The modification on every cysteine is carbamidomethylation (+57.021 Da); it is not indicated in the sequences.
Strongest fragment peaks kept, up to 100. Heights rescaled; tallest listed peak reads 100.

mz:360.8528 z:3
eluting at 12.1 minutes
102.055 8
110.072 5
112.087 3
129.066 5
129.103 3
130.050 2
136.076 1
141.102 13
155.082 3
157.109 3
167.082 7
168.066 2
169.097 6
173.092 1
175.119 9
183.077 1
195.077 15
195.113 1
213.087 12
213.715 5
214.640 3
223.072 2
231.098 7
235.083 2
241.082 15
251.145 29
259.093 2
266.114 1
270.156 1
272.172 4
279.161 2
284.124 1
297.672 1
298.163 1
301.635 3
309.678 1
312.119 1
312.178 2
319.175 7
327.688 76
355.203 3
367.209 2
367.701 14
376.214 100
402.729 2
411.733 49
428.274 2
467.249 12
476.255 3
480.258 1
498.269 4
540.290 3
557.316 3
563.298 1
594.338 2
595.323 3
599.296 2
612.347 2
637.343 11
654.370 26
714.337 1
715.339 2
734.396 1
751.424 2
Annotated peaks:
m/z 175.12: y1 +R
m/z 272.17: y2 +P
m/z 428.27: y3 +R
m/z 214.64: y3++
m/z 557.32: y4 +E
m/z 279.16: y4++
m/z 654.37: y5 +P
m/z 327.69: y5++
m/z 751.42: y6 +P
m/z 376.21: y6++
m/z 251.15: y6+++
m/z 411.73: y7++ +A
m/z 476.26: y8++ +E
m/z 259.09: b2 +EE
m/z 157.11: y1-H2O
m/z 540.29: y4-NH3
m/z 270.16: y4-H2O++
m/z 637.34: y5-NH3
m/z 319.18: y5-NH3++
m/z 734.40: y6-NH3
m/z 367.21: y6-H2O++
m/z 367.70: y6-NH3++
m/z 402.73: y7-H2O++
m/z 467.25: y8-H2O++
m/z 241.08: b2-H2O
m/z 312.12: b3-H2O
m/z 102.06: a1
m/z 231.10: a2
m/z 141.10: internal AP-CO
m/z 169.10: internal AP
m/z 195.11: internal PP
m/z 480.26: internal PPER
m/z 112.09: R-NH3 immonium
Proposed sequence: EEAPPERPR
Match confidence: confident, 99%
Modifications: none
Chemical formula: C45H73N15O16
Monoisotopic mass: 1079.5360 Da
Intensity explained: 81%
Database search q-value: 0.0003
From protein: Adipocyte enhancer-binding protein 1 isoform X1 (aebp1.S, A0A1L8GRV7)
Protein positions: 827-835
Observed mass: 1079.537 Da
Order not fixed by the main ion series: none

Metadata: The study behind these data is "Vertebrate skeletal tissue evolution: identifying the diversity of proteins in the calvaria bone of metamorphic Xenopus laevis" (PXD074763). The biological source of the sample is Xenopus laevis. The study characterises the protein composition of calvaria (frontoparietal) bone from metamorphic Xenopus laevis tadpoles, to compare variation between sister proteins produced by gene duplication. Bone matrix proteins were extracted sequentially with guanidine (E1) and then EDTA (E2) and analysed by shotgun proteomics. Sample conditions: material: calvaria bone (frontoparietal); time: stage NF60 (metamorphic tadpole). Enzyme: trypsin. Fragmentation was carried out by HCD, with Q Exactive HF-X as the instrument.